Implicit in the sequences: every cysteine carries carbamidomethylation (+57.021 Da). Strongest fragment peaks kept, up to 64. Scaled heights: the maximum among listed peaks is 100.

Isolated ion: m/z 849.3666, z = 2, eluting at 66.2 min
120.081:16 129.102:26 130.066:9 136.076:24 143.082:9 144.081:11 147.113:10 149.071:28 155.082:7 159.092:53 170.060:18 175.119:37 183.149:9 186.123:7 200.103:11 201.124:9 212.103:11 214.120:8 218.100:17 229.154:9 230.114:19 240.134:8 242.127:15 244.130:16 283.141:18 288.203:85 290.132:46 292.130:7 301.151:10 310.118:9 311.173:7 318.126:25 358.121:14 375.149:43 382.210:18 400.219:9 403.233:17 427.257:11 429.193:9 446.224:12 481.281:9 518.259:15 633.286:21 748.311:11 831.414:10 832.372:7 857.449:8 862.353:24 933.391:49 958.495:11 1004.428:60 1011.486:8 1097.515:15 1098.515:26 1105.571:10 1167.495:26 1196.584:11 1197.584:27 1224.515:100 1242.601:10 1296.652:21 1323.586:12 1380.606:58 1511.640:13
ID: WMGVGYAANDDDDIR (high)
Calculated monoisotopic mass: 1696.7151 Da | Mass error: +2.1 ppm | Share of listed intensity explained: 58% | Bond coverage: 14 of 14 | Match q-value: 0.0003 | Precursor neutral mass: 1696.719 Da | Order taken from the database: none
Labelled peaks:
- 136.076: imm(Y)
- 143.082: internal-AA
- 159.092: imm(W)
- 175.119: y1
- 214.120: internal-GVG
- 288.203: y2
- 290.132: a2
- 292.130: internal-GYA
- 318.126: b2
- 375.149: b3
- 403.233: y3
- 518.259: y4
- 633.286: y5
- 748.311: y6
- 862.353: y7
- 933.391: y8
- 1004.428: y9
- 1167.495: y10
- 1224.515: y11
- 1323.586: y12
- 1380.606: y13
- 1511.640: y14

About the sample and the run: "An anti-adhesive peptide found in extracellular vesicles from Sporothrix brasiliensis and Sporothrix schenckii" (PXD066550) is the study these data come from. The sample originates from Sporothrix sp. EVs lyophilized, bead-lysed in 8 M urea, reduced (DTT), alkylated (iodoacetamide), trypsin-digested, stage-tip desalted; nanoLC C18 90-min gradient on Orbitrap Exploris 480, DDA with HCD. The peptides result from digestion with trypsin. Instrument: Orbitrap Exploris 480 (fragmentation by HCD).